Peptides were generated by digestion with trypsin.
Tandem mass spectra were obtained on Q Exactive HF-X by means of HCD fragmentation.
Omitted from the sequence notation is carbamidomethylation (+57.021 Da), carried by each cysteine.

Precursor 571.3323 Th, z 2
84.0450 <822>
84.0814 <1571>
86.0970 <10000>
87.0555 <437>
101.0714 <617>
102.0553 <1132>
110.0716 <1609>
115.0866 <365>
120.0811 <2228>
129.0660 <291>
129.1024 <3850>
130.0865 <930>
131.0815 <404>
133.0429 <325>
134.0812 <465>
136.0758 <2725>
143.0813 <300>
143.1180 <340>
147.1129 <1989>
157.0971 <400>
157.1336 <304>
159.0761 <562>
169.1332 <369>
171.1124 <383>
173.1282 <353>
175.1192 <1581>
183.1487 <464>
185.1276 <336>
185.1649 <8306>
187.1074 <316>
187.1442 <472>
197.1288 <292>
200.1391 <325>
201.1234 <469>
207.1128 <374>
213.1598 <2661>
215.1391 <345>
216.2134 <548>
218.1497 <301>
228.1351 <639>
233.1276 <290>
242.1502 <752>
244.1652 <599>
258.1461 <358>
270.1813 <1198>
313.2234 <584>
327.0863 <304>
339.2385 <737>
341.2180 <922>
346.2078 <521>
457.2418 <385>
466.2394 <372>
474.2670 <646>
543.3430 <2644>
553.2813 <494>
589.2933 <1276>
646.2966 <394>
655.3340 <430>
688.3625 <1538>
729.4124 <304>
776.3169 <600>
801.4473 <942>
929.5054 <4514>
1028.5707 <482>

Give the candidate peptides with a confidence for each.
{"IVGALVDQAQK": "99%"}

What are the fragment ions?
147.1129 = y1 | 346.2078 = y3 | 474.2670 = y4 | 589.2933 = y5 | 688.3625 = y6 | 801.4473 = y7 | 929.5054 = y9 | 1028.5707 = y10 | 213.1598 = b2 | 270.1813 = b3 | 341.2180 = b4 | 129.1024 = y1-H2O | 130.0865 = y1-NH3 | 258.1461 = y2-NH3 | 457.2418 = y4-NH3 | 185.1649 = a2 | 313.2234 = a4 | 129.0660 = internal GA | 157.0971 = internal VG | 157.1336 = internal AL-CO | 185.1276 = internal AL | 228.1351 = internal VGA | 242.1502 = internal GAL | 84.0450 = immonium Q-NH3 | 84.0814 = immonium K-NH3 | 86.0970 = immonium L/I | 101.0714 = immonium Q

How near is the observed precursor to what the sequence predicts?
The error is -0.2 ppm relative to the theoretical m/z of 571.3324.

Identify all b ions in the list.
b2, b3 and b4.

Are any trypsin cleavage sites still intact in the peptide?
Zero missed sites.

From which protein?
Ornithine aminotransferase (OAT, D8LSH5), residues 100 to 110.